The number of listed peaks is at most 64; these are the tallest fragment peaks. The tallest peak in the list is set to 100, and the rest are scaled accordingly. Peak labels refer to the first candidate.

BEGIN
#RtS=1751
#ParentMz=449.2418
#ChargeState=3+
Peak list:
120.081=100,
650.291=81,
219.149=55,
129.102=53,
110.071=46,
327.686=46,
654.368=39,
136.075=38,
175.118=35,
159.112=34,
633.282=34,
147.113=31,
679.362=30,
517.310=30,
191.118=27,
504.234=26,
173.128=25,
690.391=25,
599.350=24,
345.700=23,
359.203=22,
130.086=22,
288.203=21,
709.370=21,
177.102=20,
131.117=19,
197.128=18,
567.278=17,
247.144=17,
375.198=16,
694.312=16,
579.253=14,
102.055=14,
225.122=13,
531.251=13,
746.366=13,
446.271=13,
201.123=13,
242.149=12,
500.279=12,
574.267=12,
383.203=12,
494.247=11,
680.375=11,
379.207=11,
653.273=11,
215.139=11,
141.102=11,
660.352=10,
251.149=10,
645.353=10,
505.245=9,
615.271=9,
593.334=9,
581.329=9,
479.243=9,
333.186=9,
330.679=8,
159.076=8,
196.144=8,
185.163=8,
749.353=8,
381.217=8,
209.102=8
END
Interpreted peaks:
  147.113 y1
  593.334 y5
  690.391 y6
  345.700 y6++
  381.217 y7++
  242.149 b2
  129.102 y1-H2O
  130.086 y1-NH3
  494.247 y9-H2O++
  225.122 b2-NH3
  567.278 b5-H2O
  102.055 E immonium
  120.081 F immonium
Best hit: QLVEDAPGNKFK
Conf.: probable, 90%
PTMs: none
Theoretical neutral mass: 1344.7038 Da
Precursor mass error: -0.1 ppm
Matched intensity: 25%
Backbone bonds with an ion: 5 of 11
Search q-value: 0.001
Protein match: Alkaline phosphatase (100119466, A0A7M7G4P3)
Position in protein: 214-225
Protein's organism: Nasonia vitripennis
Measured neutral mass: 1344.704 Da
Residues whose order the peaks leave open: Q1-L2, V3-D5, G8-F11

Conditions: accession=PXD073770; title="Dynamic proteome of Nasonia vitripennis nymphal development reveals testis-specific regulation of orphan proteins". The sample originates from Nasonia vitripennis. Protein digestion was performed with trypsin. The mass spectrometer used for acquisition was Q Exactive HF.